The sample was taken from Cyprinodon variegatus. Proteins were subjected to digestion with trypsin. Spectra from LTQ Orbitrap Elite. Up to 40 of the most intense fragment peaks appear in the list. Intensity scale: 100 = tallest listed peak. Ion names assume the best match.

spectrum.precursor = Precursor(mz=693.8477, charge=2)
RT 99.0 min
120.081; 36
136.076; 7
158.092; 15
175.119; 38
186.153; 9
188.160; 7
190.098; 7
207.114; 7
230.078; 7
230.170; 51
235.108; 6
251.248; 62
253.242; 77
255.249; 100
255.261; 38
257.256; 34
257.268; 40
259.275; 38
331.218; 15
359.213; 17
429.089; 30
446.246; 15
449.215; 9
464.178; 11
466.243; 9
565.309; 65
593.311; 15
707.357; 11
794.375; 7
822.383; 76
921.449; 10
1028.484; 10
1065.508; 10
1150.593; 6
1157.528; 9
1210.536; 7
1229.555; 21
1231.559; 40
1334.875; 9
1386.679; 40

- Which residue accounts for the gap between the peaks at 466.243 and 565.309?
  The two peaks differ by 99.066; this matches valine (V), residue mass 99.068.

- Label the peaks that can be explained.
  y1 at 175.119, y4 at 466.243, y5 at 565.309, y7 at 794.375, y9 at 1028.484, b1 at 359.213, b2 at 446.246, b3 at 593.311, b4 at 707.357, b5 at 822.383, b6 at 921.449, b8 at 1065.508, y1-NH3 at 158.092, y4-NH3 at 449.215, a1 at 331.218, p at 1386.679, internal SFND at 464.178, Imm-F at 120.081, intact tag at 230.170

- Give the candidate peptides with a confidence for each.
  #1 (+229.16)-ESFNDVSGFR: 99%

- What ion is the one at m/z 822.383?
  m/z 822.383: b5, the first 5 residues (ESFND), charge 1+.